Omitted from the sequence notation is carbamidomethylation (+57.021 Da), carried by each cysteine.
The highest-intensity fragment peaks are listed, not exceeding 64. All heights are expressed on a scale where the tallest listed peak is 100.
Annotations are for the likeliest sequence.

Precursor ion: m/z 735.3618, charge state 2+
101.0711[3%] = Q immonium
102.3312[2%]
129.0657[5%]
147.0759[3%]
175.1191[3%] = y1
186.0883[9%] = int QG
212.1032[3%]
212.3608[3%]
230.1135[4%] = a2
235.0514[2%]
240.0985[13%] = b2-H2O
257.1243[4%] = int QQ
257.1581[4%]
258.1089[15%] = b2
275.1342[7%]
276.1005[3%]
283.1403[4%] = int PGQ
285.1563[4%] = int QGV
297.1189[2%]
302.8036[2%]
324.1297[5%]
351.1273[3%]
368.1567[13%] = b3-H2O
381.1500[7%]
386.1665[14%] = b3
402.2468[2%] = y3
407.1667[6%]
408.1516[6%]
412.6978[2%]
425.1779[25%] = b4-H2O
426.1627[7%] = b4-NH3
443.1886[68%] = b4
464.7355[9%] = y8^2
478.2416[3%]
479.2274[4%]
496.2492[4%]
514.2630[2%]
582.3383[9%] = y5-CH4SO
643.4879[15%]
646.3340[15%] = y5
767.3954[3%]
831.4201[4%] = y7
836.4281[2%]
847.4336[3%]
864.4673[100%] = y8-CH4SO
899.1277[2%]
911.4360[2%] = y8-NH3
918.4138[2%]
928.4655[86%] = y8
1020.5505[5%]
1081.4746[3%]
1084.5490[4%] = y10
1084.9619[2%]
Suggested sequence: (fo)-TQQGVPGQPM(ox)NLR
Confidence: 90%
Formula: C60H100N20O21S; Measured neutral mass: 1468.709 Da; Order not fixed by the main ion series: T1-Q2, G7-Q8, P9-M10, N11-L12

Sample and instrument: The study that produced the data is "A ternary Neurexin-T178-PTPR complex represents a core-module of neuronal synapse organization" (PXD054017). Organisms in this study: Mus musculus and Rattus norvegicus. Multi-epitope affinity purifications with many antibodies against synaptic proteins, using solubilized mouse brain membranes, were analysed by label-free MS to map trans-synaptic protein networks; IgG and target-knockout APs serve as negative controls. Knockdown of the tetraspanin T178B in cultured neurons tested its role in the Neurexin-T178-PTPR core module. Sample details: genotype: T178B knockdown (shRNA); treatment: affinity purification with anti-PTPRS; method: Q Exactive HF-X, HCD top25. The protease here was trypsin.